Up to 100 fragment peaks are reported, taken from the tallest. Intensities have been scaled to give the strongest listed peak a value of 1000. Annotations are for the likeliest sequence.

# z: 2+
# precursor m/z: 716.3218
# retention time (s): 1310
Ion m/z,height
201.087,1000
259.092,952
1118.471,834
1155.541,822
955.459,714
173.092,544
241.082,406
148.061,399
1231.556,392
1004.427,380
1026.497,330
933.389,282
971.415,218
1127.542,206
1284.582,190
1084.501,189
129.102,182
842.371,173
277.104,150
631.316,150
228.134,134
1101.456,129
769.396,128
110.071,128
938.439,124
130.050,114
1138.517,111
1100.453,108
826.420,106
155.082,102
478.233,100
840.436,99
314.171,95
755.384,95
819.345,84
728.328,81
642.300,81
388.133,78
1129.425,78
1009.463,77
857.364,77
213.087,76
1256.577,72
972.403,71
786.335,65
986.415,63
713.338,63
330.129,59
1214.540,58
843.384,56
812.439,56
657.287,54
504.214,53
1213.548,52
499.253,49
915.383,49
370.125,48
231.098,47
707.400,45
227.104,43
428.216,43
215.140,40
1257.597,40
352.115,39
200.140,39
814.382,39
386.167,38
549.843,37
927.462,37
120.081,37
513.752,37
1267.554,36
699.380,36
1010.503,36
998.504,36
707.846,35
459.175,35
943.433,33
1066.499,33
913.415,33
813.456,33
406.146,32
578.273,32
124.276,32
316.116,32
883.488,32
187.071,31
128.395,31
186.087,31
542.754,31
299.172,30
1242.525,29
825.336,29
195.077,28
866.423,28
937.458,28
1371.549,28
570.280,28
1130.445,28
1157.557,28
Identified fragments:
| m/z | ion |
|---|---|
| 148.061 | y(1) +E |
| 277.104 | y(2) +E |
| 406.146 | y(3) +E |
| 819.345 | y(7) |
| 933.389 | y(8) +N |
| 1004.427 | y(9) +A |
| 1118.471 | y(10) +N |
| 1231.556 | y(11) +I |
| 201.087 | b(2) +AE |
| 314.171 | b(3) +I |
| 428.216 | b(4) +N |
| 499.253 | b(5) +A |
| 769.396 | b(7) +NR |
| 840.436 | b(8) +A |
| 955.459 | b(9) +D |
| 478.233 | b(9)²⁺ |
| 1026.497 | b(10) +A |
| 513.752 | b(10)²⁺ |
| 1155.541 | b(11) +E |
| 578.273 | b(11)²⁺ |
| 1284.582 | b(12) +E |
| 130.050 | y(1)-H2O |
| 259.092 | y(2)-H2O |
| 388.133 | y(3)-H2O |
| 459.175 | y(4)-H2O |
| 915.383 | y(8)-H2O |
| 986.415 | y(9)-H2O |
| 1100.453 | y(10)-H2O |
| 1213.548 | y(11)-H2O |
| 1214.540 | y(11)-NH3 |
| 937.458 | b(9)-H2O |
| 938.439 | b(9)-NH3 |
| 1009.463 | b(10)-NH3 |
| 1138.517 | b(11)-NH3 |
| 1267.554 | b(12)-NH3 |
| 173.092 | a(2) |
| 812.439 | a(8) |
| 927.462 | a(9) |
| 998.504 | a(10) |
| 1127.542 | a(11) |
| 186.087 | int. NA |
| 187.071 | int. AD |
| 200.140 | int. IN-CO |
| 228.134 | int. IN |
| 299.172 | int. INA |
| 316.116 | int. DAE |
| 330.129 | int. AEE |
| 1101.456 | y(10)-H2O isotope |
ID: AEINANRADAEEE
How sure: high
Calculated mass: 1430.6274 Da
Precursor mass error: +1.2 ppm
Matched intensity: 72%
Bond coverage: 11 of 12
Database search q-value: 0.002
From protein: Cytoplasmic dynein 1 intermediate chain 2 (DYNC1I2, Q13409)
Species: Homo sapiens
Measured neutral mass: 1430.629 Da

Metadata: Species listed for the study: Escherichia coli and Homo sapiens. The sample: strain: A549; material: cells. Was there a digestion step? No, the peptides were measured without protease treatment. These are HCD spectra acquired on Orbitrap Exploris 480.